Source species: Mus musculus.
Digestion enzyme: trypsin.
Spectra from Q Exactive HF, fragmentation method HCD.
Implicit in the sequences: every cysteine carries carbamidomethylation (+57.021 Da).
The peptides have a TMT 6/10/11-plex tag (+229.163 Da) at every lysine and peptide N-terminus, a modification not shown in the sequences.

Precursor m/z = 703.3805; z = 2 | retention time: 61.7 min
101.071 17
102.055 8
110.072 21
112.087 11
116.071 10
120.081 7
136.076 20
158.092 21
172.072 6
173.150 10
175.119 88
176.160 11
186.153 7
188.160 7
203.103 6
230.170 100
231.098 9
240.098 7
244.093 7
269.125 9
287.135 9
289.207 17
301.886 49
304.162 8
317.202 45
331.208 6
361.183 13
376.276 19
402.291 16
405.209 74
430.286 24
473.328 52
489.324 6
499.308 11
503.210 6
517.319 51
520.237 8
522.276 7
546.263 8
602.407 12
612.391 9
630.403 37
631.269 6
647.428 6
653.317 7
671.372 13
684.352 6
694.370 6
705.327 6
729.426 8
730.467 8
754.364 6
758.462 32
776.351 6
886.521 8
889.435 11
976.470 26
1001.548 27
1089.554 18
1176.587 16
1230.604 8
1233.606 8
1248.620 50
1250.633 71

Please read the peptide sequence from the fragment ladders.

The precursor at m/z 703.3805, charge 2+, has a neutral mass of 1404.746 Da.

y ladder from the C-terminus, baseline water + proton = 19.018:
y1 175.119: +156.101 = R
y2 304.162: +129.043 = E
y3 405.209: +101.047 = T
y4 520.237: +115.028 = D
y6 776.351: +256.114 = tentatively Q + Q
y7 889.435: +113.084 = L/I
y8 976.470: +87.035 = S
y9 1089.554: +113.084 = L/I
Beyond the last y ion, up to the whole peptide (MH+): 316.20 = S with the terminal +229.16

b-ion series, N-terminus onward, starting at 1.007 (a proton):
b1 317.202: +316.195 = S with the terminal +229.16
b2 430.286: +113.084 = L/I
b3 517.319: +87.033 = S
b4 630.403: +113.084 = L/I
b5 758.462: +128.059 = Q
b6 886.521: +128.059 = Q
b7 1001.548: +115.027 = D
End of the b ladder to MH+ - H2O: 386.20 = a stretch that the mass alone does not identify

For the matched peptide, SISLQQDTER, the calculated mass is 1404.741 Da. Telling L from I takes more than these masses.

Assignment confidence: secure, 99%
Assignments:
230.170: whole tag
175.119: y1
405.209: y3
517.319: b3
317.202: b1
630.403: b4
758.462: b5
1001.548: b7
976.470: y8
430.286: b2
158.092: y1-NH3
1089.554: y9
101.071: immonium Q
289.207: a1
402.291: a2
602.407: a4
499.308: b3-H2O
112.087: immonium R-NH3
889.435: y7
231.098: int TE
612.391: b4-H2O
287.135: y2-NH3
730.467: a5
886.521: b6
304.162: y2
102.055: immonium E
520.237: y4
244.093: int QD
503.210: y4-NH3
489.324: a3
776.351: y6
694.370: precursor-H2O²⁺
203.103: int TE-CO
631.269: y5-NH3